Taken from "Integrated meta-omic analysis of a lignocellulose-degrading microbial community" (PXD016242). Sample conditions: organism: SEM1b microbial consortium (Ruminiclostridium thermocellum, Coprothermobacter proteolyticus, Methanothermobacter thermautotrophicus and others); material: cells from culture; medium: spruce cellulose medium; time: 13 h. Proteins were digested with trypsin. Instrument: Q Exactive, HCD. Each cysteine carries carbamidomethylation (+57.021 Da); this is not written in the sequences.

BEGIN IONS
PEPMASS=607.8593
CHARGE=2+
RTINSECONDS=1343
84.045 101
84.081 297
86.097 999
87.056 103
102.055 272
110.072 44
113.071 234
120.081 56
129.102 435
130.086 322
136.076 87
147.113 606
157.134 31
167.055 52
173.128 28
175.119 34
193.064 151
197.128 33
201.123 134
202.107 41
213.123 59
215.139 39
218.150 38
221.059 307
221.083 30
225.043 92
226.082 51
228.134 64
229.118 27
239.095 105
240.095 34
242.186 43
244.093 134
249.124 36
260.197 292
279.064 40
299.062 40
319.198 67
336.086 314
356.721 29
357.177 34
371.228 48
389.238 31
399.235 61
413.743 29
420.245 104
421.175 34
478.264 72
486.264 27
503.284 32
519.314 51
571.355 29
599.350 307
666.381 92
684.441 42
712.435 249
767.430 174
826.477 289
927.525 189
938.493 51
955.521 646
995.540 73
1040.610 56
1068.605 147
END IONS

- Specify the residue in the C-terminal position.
  Lysine, symbol K.

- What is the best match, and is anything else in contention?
  RIESLLNEIK
Certainty: confident

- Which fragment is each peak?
  immonium L/I (86.097) | b8 (955.521) | y1 (147.113) | y1-H2O (129.102) | y1-NH3 (130.086) | b5 (599.350) | immonium K-NH3 (84.081) | y2 (260.197) | b7 (826.477) | immonium E (102.055) | b6 (712.435) | a8 (927.525) | b9 (1068.605) | SL internal (201.123) | NE internal (244.093) | immonium N (87.056) | immonium E-H2O (84.045) | b8^2 (478.264) | LN internal (228.134) | b3 (399.235) | a9 (1040.610) | NE-H2O internal (226.082) | b8-NH3 (938.493) | y3-H2O (371.228) | y2-H2O (242.186) | a6 (684.441) | LNE internal (357.177) | y4 (503.284) | y3 (389.238) | b6^2 (356.721) | b7^2 (413.743) | a5 (571.355) | SL-CO internal (173.128) | b4 (486.264)

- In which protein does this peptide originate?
  Alanine--tRNA ligase (alaS, A3DKB6, Acetivibrio thermocellus), residues 733 to 742.

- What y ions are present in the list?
  y1, y2, y3 and y4.

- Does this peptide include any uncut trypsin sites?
  1 skipped, after R1.

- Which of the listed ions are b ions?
  b3, b4, b5, b6, b7, b8 and b9.